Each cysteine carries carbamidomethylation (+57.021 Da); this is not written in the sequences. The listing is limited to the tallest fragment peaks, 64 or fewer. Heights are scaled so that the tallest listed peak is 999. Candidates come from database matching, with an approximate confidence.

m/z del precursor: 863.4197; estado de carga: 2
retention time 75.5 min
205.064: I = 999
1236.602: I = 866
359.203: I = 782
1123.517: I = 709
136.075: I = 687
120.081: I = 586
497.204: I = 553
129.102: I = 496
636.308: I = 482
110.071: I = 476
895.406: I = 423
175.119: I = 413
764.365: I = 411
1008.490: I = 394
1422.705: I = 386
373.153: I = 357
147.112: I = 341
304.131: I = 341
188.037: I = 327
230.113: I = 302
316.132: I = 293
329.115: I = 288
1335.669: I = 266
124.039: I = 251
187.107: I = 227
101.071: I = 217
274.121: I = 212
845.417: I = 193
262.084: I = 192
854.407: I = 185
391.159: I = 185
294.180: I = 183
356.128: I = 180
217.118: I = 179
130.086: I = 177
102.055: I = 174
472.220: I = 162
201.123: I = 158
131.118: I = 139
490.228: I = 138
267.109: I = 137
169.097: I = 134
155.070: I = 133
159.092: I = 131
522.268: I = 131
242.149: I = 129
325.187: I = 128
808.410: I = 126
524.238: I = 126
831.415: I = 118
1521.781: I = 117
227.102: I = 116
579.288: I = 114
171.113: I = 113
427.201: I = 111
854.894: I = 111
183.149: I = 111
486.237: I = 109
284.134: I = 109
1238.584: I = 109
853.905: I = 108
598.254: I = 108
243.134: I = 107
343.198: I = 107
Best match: GM[Oxidation]VSVLDLMQGGYPSR
P(correct): 99%
Other contenders: -
Molecular formula: C73H120N20O24S2 | Mass error: +1.3 ppm | Matched intensity: 54% | Bonds covered: 13 of 15 | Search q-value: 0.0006 | Protein match: Unconventional myosin-VI (MYO6, Q9UM54) | Position in protein: 693-708 | Measured neutral mass: 1724.825 Da
Identified fragments: {"imm Q": 101.071, "imm Y": 136.075, "VS-18 internal": 169.097, "y1": 175.119, "VS internal": 187.107, "b2": 205.064, "b3": 304.131, "y3": 359.203, "b4-18": 373.153, "b4": 391.159, "b5-18": 472.220, "b5": 490.228, "y4": 522.268, "y5": 579.288, "y6": 636.308, "y7": 764.365, "precursor-64^2": 831.415, "precursor-18^2": 854.407, "precursor-17^2": 854.894, "y8": 895.406, "y9": 1008.490, "y10": 1123.517, "y11": 1236.602, "y12": 1335.669, "y13": 1422.705, "y14": 1521.781}

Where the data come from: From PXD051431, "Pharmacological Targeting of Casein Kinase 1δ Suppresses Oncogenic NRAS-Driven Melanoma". The biological source of the sample is Homo sapiens. Peptides were generated by digestion with trypsin. Run on Q Exactive, fragmented with HCD.